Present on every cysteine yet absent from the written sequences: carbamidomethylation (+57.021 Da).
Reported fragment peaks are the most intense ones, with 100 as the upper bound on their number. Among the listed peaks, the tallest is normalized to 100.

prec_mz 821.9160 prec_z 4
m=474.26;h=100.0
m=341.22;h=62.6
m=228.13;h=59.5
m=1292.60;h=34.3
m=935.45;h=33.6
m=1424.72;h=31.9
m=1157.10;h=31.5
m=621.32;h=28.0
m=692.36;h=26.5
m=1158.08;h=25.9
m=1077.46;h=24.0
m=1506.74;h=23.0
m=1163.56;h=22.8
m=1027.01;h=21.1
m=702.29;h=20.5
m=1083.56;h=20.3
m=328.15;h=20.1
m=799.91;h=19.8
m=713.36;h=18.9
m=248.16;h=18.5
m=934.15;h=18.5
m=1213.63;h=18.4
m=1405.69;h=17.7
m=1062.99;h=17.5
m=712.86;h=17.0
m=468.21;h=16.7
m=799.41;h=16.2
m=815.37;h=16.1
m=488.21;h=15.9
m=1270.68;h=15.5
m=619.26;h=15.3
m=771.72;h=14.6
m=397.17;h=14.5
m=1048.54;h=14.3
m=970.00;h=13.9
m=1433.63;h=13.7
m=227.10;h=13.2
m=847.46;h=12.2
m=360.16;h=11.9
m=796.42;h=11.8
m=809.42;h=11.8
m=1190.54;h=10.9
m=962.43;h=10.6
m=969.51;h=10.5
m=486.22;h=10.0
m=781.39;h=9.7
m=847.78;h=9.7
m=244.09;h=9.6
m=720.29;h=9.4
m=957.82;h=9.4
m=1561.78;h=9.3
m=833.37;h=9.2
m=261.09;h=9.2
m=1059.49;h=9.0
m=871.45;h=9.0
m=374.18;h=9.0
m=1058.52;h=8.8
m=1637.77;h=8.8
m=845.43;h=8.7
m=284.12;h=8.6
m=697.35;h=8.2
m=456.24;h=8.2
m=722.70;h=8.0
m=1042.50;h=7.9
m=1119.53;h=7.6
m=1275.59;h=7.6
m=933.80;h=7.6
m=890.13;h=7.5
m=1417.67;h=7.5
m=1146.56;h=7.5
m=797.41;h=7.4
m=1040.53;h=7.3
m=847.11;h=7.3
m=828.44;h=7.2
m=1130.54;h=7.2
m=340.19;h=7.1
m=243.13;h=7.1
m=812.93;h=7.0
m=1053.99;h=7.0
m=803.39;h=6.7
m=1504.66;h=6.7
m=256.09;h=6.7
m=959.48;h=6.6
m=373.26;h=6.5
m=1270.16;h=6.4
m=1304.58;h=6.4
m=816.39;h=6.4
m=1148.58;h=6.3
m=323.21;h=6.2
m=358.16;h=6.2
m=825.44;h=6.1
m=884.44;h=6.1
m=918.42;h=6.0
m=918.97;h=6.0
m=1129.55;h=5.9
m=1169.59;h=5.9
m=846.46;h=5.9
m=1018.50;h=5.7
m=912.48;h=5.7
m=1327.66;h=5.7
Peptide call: [Acetyl]-AVDSAMELLFLDTFKHPSAEQSSHIDVVR
Assignment confidence: secure
Runners-up: none
Chemical formula: C145H226N38O47S
Monoisotopic mass: 3283.6183 Da
Explained intensity: 29%
Bond coverage: 19 of 28
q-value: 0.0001
Protein match: Protein virilizer homolog (VIRMA, Q69YN4)
Residues: 2-30
Neutral mass: 3283.635 Da
Residues the ladder does not order: A1-D3, S4-A5, S18-A19, S23-D26, V27-R29
Explained peaks: {"1424.72": "y13", "1157.10": "y20^2+", "1027.01": "y18^2+", "1083.56": "y19^2+", "328.15": "b3", "713.36": "y13^2+ isotope", "1213.63": "y21^2+", "712.86": "y13^2+", "468.21": "b5-H2O", "771.72": "y20^3+", "397.17": "b4-H2O", "809.42": "y21^3+", "969.51": "y17^2+", "486.22": "b5", "781.39": "y14^2+", "1561.78": "y14", "374.18": "internal-MEL", "1058.52": "b19^2+", "845.43": "y15^2+", "722.70": "y19^3+", "1119.53": "b10", "933.80": "y24^3+", "890.13": "y23^3+", "1040.53": "y9", "847.11": "y22^3+", "373.26": "y3", "1270.16": "y22^2+", "1148.58": "y20-NH3^2+", "825.44": "y7", "918.97": "y16^2+", "1169.59": "y10", "1018.50": "y18-NH3^2+", "912.48": "y8", "1327.66": "y12"}

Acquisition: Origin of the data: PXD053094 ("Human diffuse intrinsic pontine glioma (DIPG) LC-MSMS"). Organism of origin: Homo sapiens. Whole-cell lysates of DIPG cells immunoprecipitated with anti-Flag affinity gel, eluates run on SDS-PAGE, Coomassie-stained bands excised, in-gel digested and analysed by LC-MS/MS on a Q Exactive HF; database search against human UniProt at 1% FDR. The proteins underwent trypsin digestion. MS2 spectra: HCD, acquired on Q Exactive HF.